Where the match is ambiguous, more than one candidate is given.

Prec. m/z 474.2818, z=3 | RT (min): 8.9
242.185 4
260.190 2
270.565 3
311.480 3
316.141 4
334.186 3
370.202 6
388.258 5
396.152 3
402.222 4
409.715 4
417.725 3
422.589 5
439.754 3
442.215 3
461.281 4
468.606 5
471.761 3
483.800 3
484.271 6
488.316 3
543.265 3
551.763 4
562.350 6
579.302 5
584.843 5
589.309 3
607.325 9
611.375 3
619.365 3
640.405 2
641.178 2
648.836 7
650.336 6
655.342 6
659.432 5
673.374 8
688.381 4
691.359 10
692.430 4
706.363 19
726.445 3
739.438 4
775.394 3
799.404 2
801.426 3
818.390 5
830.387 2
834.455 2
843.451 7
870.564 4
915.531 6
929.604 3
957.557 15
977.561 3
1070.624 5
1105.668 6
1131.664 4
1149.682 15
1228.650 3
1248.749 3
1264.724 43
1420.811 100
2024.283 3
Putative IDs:
#1 RPPLPPRPTHPR (90%)
Molecular formula: C64H105N23O14
Monoisotopic mass: 1419.8211 Da
Share of listed intensity explained: 22%
Bonds covered: 4 of 11
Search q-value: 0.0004
Taxon: Homo sapiens
Fragment assignments: 334.186 b3-NH3; 468.606 prec-NH3+++; 589.309 y5-H2O; 607.325 y5; 640.405 b6-H2O; 843.451 y7-NH3; 1070.624 y9; 1131.664 b10-H2O; 1149.682 b10; 1264.724 y11
Probable second peptide in the scan: LKC[+57.0215]ASLQK, 2+, precursor 474.27. Ions: 242.185 b2; 388.258 y3; 673.374 b6; 801.426 b7; 834.455 y7

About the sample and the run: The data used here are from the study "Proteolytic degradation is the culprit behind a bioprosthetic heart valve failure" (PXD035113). Species sampled: Homo sapiens. Enzyme: trypsin. MS instrument: maXis.